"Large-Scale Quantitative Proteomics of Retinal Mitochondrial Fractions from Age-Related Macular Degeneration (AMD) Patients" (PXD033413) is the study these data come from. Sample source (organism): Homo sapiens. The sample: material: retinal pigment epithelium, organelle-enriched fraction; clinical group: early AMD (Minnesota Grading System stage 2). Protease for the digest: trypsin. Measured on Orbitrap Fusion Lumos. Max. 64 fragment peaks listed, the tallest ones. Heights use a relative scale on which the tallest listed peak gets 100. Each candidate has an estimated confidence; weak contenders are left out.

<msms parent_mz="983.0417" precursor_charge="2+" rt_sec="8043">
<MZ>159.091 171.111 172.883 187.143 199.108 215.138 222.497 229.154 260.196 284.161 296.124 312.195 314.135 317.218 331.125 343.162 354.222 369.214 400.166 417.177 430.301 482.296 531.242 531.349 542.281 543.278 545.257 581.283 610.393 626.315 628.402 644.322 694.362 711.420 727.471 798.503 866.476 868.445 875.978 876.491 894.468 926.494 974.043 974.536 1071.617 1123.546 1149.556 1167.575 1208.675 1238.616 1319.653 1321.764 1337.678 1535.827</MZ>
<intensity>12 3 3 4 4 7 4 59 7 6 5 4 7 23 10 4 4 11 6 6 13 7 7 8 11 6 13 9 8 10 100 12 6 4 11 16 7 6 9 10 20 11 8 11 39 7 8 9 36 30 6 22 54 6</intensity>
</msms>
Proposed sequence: ITSQDVLHSWAVPTLGLK
Est. probability: 0.99
PTMs: none | Mass error: -2.2 ppm | Intensity explained: 77% | Bonds covered: 13 of 17 | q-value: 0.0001 | Protein match: Cytochrome c oxidase subunit 2 (MT-CO2, P00403) | Species: Homo sapiens | Precursor neutral mass: 1964.069 Da | Cleavage: one end was not made by the enzyme | Stretches of unproven order: S3-D5, S9-W10, L17-K18
Annotation:
mz,ion
159.091,imm(W)
171.111,int(AV)
187.143,a2
199.108,int(PT)
215.138,b2
260.196,y2
284.161,b3-H2O
317.218,y3
331.125,int(SQD)
343.162,int(QDV)
369.214,int(AVPT)
430.301,y4
482.296,int(PTLGL)
531.349,y5
545.257,b5
610.393,y6-H2O
626.315,b6-H2O
628.402,y6
644.322,b6
727.471,y7
798.503,y8
866.476,a8
875.978,y16²⁺
894.468,b8
926.494,y17²⁺
974.043,p-H2O²⁺
974.536,p-NH3²⁺
1071.617,y10
1149.556,b10-H2O
1167.575,b10
1208.675,y11
1238.616,b11
1319.653,b12-H2O
1321.764,y12
1337.678,b12